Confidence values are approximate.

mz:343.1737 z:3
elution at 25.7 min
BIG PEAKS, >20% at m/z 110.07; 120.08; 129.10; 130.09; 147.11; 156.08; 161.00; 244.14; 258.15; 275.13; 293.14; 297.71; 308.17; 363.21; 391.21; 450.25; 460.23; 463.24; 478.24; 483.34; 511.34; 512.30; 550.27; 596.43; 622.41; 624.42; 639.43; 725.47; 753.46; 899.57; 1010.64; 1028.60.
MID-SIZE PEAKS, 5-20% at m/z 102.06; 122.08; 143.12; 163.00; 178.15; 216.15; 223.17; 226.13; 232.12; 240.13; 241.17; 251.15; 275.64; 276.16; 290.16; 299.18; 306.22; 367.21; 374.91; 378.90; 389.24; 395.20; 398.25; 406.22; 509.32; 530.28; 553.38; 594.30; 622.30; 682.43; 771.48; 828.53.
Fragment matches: 110.07 = imm H, 120.08 = imm F, 156.08 = y(1), 216.15 = a(2), 226.13 = b(2)-18, 232.12 = y(4)(2+), 240.13 = internal-SGL-18, 244.14 = b(2), 258.15 = internal-SGL, 275.13 = y(2)-18, 275.64 = y(5)(2+), 293.14 = y(2), 308.17 = internal-GLH, 363.21 = a(3), 391.21 = b(3), 395.20 = internal-SGLH, 406.22 = y(3), 450.25 = a(4), 460.23 = b(4)-18, 463.24 = y(4), 478.24 = b(4), 550.27 = y(5), 594.30 = a(6), 622.30 = b(6)
Likeliest peptide: RSFSSGLHH, 99%
Elemental formula: C44H66N16O13 | Precursor mass error: -0.2 ppm | Bond coverage: 7 of 8 | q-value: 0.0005 | Protein: Microtubule-associated serine/threonine-protein kinase 3 (MAST3, O60307) | Protein positions: 1090-1098 | Neutral mass: 1026.499 Da | Order not shown by the fragments: R1-S2

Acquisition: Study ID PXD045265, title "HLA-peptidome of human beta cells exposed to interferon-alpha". In terms of species, the sample is from Homo sapiens. HLA-I immunoprecipitation with W6/32 antibody, peptides eluted in 10% acetic acid, fractionated by RP-HPLC (odd/even pools), analysed on Ultimate 3000 RSLCnano with Fusion Lumos, C18 column, DDA, label-free. Sample details: strain: ECN90 beta-cell line; material: pancreatic beta cells; treatment: interferon-alpha; fraction: even HPLC fractions pool. No protease was added before measurement.